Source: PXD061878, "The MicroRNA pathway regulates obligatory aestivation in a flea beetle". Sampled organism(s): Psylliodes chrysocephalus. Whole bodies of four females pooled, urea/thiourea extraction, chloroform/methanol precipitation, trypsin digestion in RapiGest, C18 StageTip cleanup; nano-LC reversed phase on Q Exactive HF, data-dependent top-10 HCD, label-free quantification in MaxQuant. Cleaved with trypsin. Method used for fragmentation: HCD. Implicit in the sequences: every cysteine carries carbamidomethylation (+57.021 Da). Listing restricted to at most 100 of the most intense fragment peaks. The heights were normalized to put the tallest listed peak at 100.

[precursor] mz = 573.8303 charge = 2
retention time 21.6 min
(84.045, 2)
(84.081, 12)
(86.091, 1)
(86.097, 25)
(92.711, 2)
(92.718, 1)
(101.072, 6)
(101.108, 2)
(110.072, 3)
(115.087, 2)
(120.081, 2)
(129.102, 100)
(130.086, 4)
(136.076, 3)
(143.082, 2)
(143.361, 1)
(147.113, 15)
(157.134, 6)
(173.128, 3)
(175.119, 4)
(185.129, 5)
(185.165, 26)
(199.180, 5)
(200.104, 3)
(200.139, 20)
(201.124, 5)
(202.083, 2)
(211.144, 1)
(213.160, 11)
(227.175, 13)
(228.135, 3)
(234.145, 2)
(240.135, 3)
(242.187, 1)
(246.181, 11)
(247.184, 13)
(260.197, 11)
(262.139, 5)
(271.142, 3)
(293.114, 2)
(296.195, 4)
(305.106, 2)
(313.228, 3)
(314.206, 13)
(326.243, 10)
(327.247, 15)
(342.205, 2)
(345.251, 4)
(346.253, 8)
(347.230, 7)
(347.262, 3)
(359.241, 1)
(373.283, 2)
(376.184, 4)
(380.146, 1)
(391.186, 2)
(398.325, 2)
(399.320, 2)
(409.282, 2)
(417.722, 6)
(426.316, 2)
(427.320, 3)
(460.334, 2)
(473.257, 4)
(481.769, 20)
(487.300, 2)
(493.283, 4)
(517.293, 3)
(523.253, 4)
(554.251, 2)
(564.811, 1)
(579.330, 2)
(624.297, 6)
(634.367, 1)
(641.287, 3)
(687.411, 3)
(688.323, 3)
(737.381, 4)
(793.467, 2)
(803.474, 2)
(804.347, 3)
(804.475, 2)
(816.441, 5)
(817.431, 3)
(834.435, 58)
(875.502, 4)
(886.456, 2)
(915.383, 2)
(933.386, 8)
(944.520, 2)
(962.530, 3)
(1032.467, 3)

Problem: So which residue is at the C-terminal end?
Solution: Residue: lysine (K).

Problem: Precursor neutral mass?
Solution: In daltons, 1145.646, from (m/z − 1.00728) × 2.

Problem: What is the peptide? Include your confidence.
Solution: LAKPLTFNDK, very strong

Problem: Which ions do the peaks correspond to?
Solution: 129.10 -> y1-H2O | 834.44 -> y7 | 86.10 -> immonium L/I | 481.77 -> y8(2+) | 147.11 -> y1 | 84.08 -> immonium K-NH3 | 157.13 -> a2 | 624.30 -> y5 | 417.72 -> y7(2+) | 185.13 -> b2 | 262.14 -> y2 | 473.26 -> y8-NH3(2+) | 296.20 -> b3-NH3 | 523.25 -> y4 | 737.38 -> y6 | 130.09 -> y1-NH3 | 376.18 -> y3 | 962.53 -> y8 | 120.08 -> immonium F | 944.52 -> y8-H2O | 101.11 -> immonium K

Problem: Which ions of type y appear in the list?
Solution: y1, y2, y3, y4, y5, y6, y7 and y8.